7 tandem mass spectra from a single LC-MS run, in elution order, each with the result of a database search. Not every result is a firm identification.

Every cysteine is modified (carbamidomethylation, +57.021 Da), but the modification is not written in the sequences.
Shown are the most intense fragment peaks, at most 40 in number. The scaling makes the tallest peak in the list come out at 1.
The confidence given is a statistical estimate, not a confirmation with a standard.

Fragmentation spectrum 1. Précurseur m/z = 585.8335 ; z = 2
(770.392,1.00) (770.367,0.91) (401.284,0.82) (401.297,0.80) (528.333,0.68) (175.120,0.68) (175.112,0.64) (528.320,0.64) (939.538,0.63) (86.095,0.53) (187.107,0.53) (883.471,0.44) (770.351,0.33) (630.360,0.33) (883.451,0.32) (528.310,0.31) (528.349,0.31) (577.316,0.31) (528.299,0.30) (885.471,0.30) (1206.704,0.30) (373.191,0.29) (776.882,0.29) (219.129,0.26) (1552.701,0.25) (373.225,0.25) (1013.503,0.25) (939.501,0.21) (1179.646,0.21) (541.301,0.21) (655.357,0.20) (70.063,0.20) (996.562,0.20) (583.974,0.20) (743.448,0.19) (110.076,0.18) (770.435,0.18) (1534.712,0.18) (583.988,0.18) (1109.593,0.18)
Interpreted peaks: 86.095 imm L/I; 175.120 y1; 187.107 a2; 401.284 y3; 528.320 y9²⁺; 541.301 b5; 577.316 p-NH3²⁺; 630.360 y5; 655.357 b6; 743.448 y6; 770.367 b7; 883.471 b8; 939.538 y8-NH3; 996.562 b9
Plausible peptides: {"DVGRLNDLLR": "99%"}
PTMs: none
Molecular formula: C49H87N17O16
Protein's organism: Streptomyces globisporus

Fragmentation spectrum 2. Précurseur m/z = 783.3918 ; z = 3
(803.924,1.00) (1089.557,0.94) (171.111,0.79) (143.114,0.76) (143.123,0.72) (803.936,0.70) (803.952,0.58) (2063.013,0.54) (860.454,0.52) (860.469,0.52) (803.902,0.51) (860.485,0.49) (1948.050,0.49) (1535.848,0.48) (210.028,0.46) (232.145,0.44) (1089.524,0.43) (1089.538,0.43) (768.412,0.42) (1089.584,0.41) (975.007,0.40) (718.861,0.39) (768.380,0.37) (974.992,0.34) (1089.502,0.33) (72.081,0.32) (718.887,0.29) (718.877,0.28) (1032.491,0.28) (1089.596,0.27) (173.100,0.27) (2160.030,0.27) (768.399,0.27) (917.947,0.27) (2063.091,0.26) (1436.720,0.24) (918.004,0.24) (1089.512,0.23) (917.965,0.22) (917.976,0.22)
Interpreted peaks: 72.081 imm V; 171.111 b2; 232.145 y2; 718.861 y13²⁺; 768.399 y14²⁺; 803.924 y15²⁺; 860.454 y16²⁺; 917.976 y17²⁺; 974.992 y18²⁺; 1032.491 y19²⁺; 1089.524 y20²⁺; 1436.720 y13; 2160.030 y20-H2O
Plausible peptides: {"AVNDNDLAVTSVLSGNRNFEGR": "90%"}
PTMs: none
Molecular formula: C97H158N32O36

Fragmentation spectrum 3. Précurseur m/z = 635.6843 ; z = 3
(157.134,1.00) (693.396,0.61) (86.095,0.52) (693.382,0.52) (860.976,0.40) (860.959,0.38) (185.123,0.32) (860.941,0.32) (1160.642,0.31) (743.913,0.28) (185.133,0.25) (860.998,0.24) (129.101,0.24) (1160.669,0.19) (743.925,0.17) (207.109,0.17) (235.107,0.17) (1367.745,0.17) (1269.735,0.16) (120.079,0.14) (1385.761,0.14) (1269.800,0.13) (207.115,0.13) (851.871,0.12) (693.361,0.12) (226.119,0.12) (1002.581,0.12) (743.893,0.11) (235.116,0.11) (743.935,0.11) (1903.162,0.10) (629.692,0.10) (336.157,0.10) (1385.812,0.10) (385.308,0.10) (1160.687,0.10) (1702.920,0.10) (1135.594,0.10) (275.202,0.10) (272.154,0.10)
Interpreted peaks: 86.095 imm L/I; 120.079 imm F; 129.101 y1-H2O; 157.134 a2; 226.119 int. PQ; 235.107 int. SF; 336.157 int. SFT; 693.382 y13²⁺; 743.913 y14²⁺; 860.959 y16²⁺; 1002.581 y9; 1160.642 y11; 1367.745 y13-H2O; 1385.761 y13; 1702.920 y16-H2O
Plausible peptides: {"ALSFTPQSASEAVVELKK": "90%"}
PTMs: none
Molecular formula: C85H141N21O28
Protein's organism: Streptomyces globisporus

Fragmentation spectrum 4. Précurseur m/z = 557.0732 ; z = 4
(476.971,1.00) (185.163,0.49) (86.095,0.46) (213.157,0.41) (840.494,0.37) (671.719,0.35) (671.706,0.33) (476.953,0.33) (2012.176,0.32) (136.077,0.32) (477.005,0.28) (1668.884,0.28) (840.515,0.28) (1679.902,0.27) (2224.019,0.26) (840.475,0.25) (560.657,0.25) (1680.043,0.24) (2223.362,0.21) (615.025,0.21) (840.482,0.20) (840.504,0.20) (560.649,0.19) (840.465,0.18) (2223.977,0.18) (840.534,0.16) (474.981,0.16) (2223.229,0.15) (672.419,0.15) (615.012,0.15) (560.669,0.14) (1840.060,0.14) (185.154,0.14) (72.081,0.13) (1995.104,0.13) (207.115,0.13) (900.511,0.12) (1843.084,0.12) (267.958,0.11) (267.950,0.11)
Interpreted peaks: 72.081 imm V; 86.095 imm L/I; 136.077 imm Y; 185.163 a2; 213.157 b2; 560.657 y15³⁺; 615.012 y16³⁺; 671.719 y18³⁺; 672.419 y6; 840.482 y15²⁺; 900.511 y8; 1995.104 y18-H2O
Plausible peptides: {"VIVAYPAQDRVLVEGVNRVK": "90%"}
PTMs: none
Molecular formula: C100H169N29O28
Protein's organism: Streptomyces globisporus

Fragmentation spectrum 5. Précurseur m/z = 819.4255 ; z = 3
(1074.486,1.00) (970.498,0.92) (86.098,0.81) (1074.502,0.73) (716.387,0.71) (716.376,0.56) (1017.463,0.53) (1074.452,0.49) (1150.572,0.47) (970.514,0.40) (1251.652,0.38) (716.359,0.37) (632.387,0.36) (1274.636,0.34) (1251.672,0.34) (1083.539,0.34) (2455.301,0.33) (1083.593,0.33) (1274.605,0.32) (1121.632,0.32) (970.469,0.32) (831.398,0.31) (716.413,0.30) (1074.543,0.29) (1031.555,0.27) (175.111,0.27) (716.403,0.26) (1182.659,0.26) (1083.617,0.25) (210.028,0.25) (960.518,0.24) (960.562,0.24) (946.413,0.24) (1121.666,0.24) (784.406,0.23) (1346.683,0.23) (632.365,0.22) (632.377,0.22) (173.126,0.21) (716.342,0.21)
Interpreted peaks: 86.098 imm L/I; 716.376 y6; 831.398 y7; 946.413 y8; 970.498 b10; 1017.463 y9; 1074.486 y10; 1083.593 b11; 1182.659 b12; 1251.672 b13-H2O; 1274.605 y12
Plausible peptides: {"SVADRVGGLDLVSIGADDPEAMLR": "90%"}
PTMs: none
Molecular formula: C103H174N30O37S

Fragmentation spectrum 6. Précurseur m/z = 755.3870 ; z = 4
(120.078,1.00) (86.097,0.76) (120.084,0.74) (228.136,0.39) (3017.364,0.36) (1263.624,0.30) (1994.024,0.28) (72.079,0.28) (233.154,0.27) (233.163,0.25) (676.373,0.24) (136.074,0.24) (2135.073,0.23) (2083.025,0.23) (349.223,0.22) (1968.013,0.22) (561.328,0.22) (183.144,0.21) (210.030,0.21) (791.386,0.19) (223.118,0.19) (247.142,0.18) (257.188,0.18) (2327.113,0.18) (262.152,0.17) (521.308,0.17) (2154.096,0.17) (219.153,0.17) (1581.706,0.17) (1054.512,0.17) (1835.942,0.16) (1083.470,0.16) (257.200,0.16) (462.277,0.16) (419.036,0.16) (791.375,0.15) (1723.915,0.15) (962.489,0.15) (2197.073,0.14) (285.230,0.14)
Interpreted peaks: 72.079 imm V; 86.097 imm L/I; 120.078 imm F; 233.163 a2; 262.152 y2; 561.328 y5; 676.373 y6; 791.386 y7; 962.489 y17-H2O²⁺; 1968.013 b18; 2197.073 y20-H2O
Plausible peptides: {"FLLDSDLTTAGRHPQSDIFLDDVTVSR": "60%"}

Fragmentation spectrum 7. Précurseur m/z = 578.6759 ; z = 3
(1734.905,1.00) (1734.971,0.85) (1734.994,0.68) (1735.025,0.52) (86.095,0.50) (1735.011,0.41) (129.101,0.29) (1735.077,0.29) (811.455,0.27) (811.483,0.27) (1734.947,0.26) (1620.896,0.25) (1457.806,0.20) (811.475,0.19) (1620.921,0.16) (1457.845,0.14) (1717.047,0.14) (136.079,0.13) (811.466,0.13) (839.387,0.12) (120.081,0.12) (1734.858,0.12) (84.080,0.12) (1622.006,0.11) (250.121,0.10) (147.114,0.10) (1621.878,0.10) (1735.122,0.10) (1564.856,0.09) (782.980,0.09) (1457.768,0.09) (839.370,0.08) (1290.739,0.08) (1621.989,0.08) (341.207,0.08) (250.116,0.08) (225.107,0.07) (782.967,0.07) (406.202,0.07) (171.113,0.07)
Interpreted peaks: 84.080 imm K-NH3; 86.095 imm L/I; 129.101 y1-H2O; 147.114 y1; 171.113 b2; 1620.921 y16
Plausible peptides: {"LGGSAAHERLLLANLAK": "60%"}

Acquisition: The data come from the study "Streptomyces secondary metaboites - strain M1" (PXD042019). The material is from Streptomyces globisporus. The sample: strain: M1 (rhizosphere isolate); material: mycelium (intracellular proteins); time: 3 days; extract: tryptic/Lys-C peptides of TCA-precipitated protein. The protein sample was treated with trypsin for digestion. Tandem mass spectra were obtained on TripleTOF 5600.